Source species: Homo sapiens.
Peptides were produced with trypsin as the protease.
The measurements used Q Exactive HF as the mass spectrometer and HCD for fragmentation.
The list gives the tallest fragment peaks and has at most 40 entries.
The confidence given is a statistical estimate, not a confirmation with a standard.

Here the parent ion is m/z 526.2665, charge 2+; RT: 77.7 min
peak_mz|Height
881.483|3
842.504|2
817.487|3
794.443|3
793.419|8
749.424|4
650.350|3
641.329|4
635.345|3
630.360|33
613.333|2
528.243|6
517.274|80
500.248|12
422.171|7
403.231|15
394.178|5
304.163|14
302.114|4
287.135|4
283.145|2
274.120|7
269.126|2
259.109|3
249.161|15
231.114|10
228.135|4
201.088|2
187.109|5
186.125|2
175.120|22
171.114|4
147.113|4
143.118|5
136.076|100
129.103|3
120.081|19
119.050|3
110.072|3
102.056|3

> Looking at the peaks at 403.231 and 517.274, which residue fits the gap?
A difference of 114.043 is observed; it matches asparagine (N), residue mass 114.043.

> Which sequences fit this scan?
(-17.03)-QFYINVER (confidence 0.99)

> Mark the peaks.
175.120 is y1, 304.163 is y2, 403.231 is y3, 517.274 is y4, 630.360 is y5, 793.419 is y6, 259.109 is b2, 422.171 is b3, 287.135 is y2-NH3, 500.248 is y4-NH3, 613.333 is y5-NH3, 231.114 is a2, 394.178 is a3, 228.135 is internal IN, 102.056 is imm E, 120.081 is imm F, 136.076 is imm Y

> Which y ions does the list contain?
y1, y2, y3, y4, y5 and y6.

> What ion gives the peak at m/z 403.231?
The ion observed at m/z 403.231 is y3. It represents the last 3 residues (VER), charge 1+.